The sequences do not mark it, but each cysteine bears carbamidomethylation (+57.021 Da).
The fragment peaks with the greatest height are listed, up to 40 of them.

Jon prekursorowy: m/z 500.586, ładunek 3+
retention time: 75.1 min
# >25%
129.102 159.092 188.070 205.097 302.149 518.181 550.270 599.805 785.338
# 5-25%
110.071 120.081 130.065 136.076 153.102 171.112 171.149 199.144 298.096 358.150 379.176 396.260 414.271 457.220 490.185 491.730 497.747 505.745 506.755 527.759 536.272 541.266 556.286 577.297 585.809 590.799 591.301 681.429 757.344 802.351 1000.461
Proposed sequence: YGHCPGLKVVSPW
Match confidence: secure, 99%
Modified residues: only the fixed ones; Calculated mass: 1498.7391 Da; Share of listed intensity explained: 65%; Backbone bonds with an ion: 8 of 12; Protein match: Pyruvate dehydrogenase E1 component subunit beta, mitochondrial (PDHB, P11177); Protein positions: 166-178; Taxon: Homo sapiens; Precursor neutral mass: 1498.736 Da; Stretches of unproven order: Y1-H3, P5-L7
Interpreted peaks:
110.07 → imm(H)
136.08 → imm(Y)
159.09 → imm(W)
171.11 → int GL
171.15 → int VV-CO
199.14 → int VV
205.10 → y1+
298.10 → int HC
302.15 → y2+
358.15 → b3+
396.26 → int PGLK
414.27 → int KVVS
457.22 → b8++
490.19 → a4+
497.75 → b9-H2O++
506.76 → b9++
518.18 → b4+
556.29 → b10++
590.80 → b11-H2O++
591.30 → b11-H2O++ M+1
599.81 → b11++
757.34 → a7+
785.34 → b7+

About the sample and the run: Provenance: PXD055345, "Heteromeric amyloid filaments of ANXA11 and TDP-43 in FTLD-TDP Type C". The sample was taken from Homo sapiens. Sample details: material: prefrontal cortex, sarkosyl-insoluble filament extract; clinical group: FTLD-TDP type C; extract: sarkosyl-insoluble, chymotrypsin digest; fraction: 2. Enzyme: chymotrypsin. Instrument: Q Exactive Plus; fragmentation: HCD.